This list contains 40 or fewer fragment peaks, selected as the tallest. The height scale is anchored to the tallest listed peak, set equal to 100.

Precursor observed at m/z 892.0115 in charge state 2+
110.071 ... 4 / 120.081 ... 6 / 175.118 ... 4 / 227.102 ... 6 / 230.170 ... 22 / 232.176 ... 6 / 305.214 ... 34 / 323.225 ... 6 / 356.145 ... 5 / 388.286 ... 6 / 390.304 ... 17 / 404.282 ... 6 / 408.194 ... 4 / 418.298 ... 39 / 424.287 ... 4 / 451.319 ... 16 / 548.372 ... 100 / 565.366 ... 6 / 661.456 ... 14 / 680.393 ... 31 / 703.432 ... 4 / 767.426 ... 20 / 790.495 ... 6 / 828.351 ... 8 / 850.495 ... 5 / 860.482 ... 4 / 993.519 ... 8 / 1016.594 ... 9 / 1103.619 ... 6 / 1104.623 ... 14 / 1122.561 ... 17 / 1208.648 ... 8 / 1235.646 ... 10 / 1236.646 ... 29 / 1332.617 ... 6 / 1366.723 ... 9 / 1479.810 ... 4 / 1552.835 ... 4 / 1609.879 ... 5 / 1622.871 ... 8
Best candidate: [TMTpro]-IFDSPEELPK[TMTpro]
Confidence in the match: 99%
Modifications: a TMTpro tag on the N-terminus and a TMTpro tag on K10; Molecular formula: C70[13C]14H133N13[15N]4O24; Monoisotopic mass: 1782.0060 Da; Error: +1.3 ppm; Bond coverage: 8 of 9; Protein: Nuclear pore complex protein Nup214 (Nup214, Q80U93); Location: 27-36; Precursor neutral mass: 1782.008 Da
Fragment annotation: 120.081 imm(F), 227.102 PE internal, 305.214 tag ion, 356.145 PEE internal, 390.304 a1, 418.298 b1, 451.319 y1, 548.372 y2, 565.366 b2, 661.456 y3, 680.393 b3, 767.426 b4, 790.495 y4, 993.519 b6, 1016.594 y6, 1103.619 y7, 1122.561 b7, 1235.646 b8

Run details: The analysed material came from Mus musculus. Sample conditions: strain: C57BL/6J; genotype: wild type; mixed in run: ages 6, 15, 24 and 30 months. Proteins were cut into peptides with trypsin. MS used: Orbitrap Fusion Lumos.